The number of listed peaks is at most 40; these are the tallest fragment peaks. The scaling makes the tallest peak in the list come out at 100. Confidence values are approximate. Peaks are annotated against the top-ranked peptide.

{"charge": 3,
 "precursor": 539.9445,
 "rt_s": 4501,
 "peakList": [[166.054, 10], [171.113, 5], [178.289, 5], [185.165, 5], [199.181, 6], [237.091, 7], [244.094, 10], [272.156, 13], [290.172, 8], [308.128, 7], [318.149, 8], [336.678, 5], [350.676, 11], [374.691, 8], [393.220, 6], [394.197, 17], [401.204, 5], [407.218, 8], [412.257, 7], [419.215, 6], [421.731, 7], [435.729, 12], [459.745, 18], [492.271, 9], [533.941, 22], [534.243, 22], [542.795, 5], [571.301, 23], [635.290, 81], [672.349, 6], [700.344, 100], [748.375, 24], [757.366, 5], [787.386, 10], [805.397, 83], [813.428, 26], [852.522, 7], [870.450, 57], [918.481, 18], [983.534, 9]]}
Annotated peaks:
290.172  y2 +E(me)K
419.215  y3 +E
534.243  y4 +D
635.290  y5 +T
318.149  y5++
748.375  y6 +L
374.691  y6++
805.397  y7 +G
918.481  y8 +L
459.745  y8++
571.301  b4
700.344  b5 +E
350.676  b5++
813.428  b6 +L
407.218  b6++
870.450  b7 +G
435.729  b7++
983.534  b8 +L
492.271  b8++
542.795  b9++ +T
401.204  y3-H2O
787.386  y7-H2O
394.197  y7-H2O++
672.349  a5
533.941  precursor-H2O+++
171.113  int. LG
Leading candidate: DRWLELGLTDEE(me)K (confidence 85%)
PTMs: methylation on E12
Elemental formula: C71H112N18O25
Calculated monoisotopic mass: 1616.8046 Da
Error: +4.4 ppm
Bond coverage: 8 of 12
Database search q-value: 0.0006
From protein: DNA-directed RNA polymerase subunit beta (rpoB, P0A8V4)
Protein's organism: Escherichia coli
Precursor neutral mass: 1616.812 Da

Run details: The sample material stems from Escherichia coli. The sample: fraction: peptide SEC fraction 11. The proteins were cleaved with trypsin. Note that the data were acquired on Orbitrap Fusion Lumos with HCD fragmentation.